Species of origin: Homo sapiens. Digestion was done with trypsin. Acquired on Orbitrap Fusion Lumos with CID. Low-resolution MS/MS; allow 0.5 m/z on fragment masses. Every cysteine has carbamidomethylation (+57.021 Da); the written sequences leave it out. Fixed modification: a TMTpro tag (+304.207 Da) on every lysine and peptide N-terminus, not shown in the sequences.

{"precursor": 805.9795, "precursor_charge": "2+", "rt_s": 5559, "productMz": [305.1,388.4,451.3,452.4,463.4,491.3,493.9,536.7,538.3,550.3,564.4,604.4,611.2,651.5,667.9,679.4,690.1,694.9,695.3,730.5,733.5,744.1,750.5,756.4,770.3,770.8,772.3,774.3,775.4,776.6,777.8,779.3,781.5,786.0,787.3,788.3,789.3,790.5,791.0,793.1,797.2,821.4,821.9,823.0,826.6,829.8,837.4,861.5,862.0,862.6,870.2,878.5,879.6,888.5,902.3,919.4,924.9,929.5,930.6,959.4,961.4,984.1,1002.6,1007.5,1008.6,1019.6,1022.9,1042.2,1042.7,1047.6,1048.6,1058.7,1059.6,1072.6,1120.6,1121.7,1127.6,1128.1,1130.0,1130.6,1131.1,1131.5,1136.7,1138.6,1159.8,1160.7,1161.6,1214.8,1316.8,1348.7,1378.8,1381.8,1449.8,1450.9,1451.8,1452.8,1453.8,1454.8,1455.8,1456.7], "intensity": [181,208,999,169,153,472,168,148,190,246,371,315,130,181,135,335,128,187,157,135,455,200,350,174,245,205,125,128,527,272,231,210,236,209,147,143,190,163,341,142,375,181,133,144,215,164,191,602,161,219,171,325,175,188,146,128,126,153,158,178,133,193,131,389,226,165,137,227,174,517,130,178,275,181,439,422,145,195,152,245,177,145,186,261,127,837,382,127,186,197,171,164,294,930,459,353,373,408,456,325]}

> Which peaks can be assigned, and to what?
y(1)+ +K: 451.3
y(2)+ +I: 564.4
y(3)+ +W: 750.5
y(4)+ +Q: 878.5
y(5)+ +E: 1007.5
y(6)+ +I: 1120.6
b(1)+ +W: 491.3
b(2)+ +I: 604.4
b(3)+ +E: 733.5
b(4)+ +Q: 861.5
b(5)+ +W: 1047.6
b(6)+ +I: 1160.7
a(5)+: 1019.6
precursor-H2O++: 797.2
y(1)+ M+1: 452.4
y(4)+ M+1: 879.6
y(5)+ M+1: 1008.6
b(5)+ M+1: 1048.6
b(6)+ M+1: 1161.6

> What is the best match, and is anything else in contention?
WIEQWIK
Confidence: 99%
Lower-ranked matches: none in contention

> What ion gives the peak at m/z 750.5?
The signal at m/z 750.5 is annotated y(3)+: the last 3 residues (WIK), charge 1+.

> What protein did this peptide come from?
Adenylate kinase isoenzyme 6 (AK6, Q9Y3D8), residues 162 to 168.

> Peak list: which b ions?
b1, b2, b3, b4, b5 and b6.

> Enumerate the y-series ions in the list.
y1, y2, y3, y4, y5 and y6.